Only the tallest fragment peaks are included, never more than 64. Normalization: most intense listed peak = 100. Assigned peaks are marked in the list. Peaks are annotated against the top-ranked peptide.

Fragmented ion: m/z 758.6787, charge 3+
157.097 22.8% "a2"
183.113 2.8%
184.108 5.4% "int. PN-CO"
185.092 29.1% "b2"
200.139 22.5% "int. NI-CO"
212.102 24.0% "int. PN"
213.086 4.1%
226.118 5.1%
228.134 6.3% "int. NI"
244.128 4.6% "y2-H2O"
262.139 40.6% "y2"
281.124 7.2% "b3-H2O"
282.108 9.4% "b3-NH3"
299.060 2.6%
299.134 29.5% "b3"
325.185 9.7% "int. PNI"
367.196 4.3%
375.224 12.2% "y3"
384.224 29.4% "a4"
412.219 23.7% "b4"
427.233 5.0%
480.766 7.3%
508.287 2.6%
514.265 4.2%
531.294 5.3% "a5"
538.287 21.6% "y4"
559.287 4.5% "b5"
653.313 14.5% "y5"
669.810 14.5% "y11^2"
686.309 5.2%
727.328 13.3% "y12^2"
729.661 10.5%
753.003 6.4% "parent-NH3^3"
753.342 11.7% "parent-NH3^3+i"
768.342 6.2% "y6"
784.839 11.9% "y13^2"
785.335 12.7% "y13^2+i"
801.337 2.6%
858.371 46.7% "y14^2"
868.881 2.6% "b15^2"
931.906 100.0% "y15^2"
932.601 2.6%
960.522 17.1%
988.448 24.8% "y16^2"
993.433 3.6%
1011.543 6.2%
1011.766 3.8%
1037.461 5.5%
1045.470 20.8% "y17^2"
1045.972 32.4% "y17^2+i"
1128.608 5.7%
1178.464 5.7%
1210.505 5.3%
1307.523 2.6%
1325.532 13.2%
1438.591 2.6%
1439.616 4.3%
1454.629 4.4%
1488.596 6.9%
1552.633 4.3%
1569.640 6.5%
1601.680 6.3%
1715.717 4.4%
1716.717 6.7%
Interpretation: SPNIFFDDVAREDDDYLDK, probability 0.99
Mods: none
Elemental formula: C100H144N24O37
Monoisotopic mass: 2273.0124 Da
Mass error: +0.8 ppm
Share of listed intensity explained: 78%
From protein: Aldehyde dehydrogenase (CCNA_03695, A0A0H3CCV8)
Residues: 267-285
Precursor neutral mass: 2273.014 Da

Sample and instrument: The biological material was derived from Caulobacter vibrioides NA1000. The sample: strain: NA1000; material: cells; genotype: wild type; time: exponential phase; medium: PYE; extract: SCX fraction, IMAC phosphopeptide enrichment. Proteins were cut into peptides with trypsin. Fragmentation by HCD; spectra measured on Q Exactive.